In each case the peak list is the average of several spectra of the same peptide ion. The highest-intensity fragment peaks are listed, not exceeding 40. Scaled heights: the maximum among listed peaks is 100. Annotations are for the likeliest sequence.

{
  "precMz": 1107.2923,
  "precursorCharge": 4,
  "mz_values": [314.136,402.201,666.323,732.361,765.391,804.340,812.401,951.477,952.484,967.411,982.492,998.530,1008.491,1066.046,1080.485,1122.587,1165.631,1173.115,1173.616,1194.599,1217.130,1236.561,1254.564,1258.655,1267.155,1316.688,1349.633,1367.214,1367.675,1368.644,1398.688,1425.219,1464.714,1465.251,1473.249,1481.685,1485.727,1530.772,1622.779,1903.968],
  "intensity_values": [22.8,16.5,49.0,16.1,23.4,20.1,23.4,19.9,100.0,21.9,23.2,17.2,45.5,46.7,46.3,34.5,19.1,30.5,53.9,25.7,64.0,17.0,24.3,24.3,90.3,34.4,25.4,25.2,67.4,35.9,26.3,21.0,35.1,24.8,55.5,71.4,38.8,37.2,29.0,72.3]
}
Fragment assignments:
314.136 int. PDT
402.201 b(4)
666.323 y(6)
765.391 y(7)
804.340 b(8)
951.477 y(8)
952.484 y(18)++
967.411 b(9)
982.492 y(28)+++
1008.491 y(9)
1066.046 y(20)++
1080.485 b(10)
1122.587 y(21)++
1173.115 y(22)++
1173.616 y(22)++ isotope
1194.599 y(11)
1236.561 b(12)-H2O
1254.564 b(12)
1258.655 y(24)-NH3++
1267.155 y(24)++
1316.688 y(25)++
1349.633 b(13)-H2O
1398.688 y(13)
1473.249 y(28)++
1481.685 b(14)
1485.727 y(14)
1622.779 y(15)
1903.968 y(18)
Best match: GKDTDTGEYISSINPDTVTSTLNIPIAHSGFSVGWVGTFADR (99%)
Molecular formula: C195H297N51O67; Calculated mass: 4425.1401 Da; Intensity explained: 74%; Cleavages seen: 20 of 41; Residues the ladder does not order: G1-T4, D5-E8, I13-N14, P15-T17, T19-S20, N23-I24, P25-A27, G30-F31, S32-V33, G37-R42

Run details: The sample was taken from Escherichia coli. Acquired with HCD fragmentation.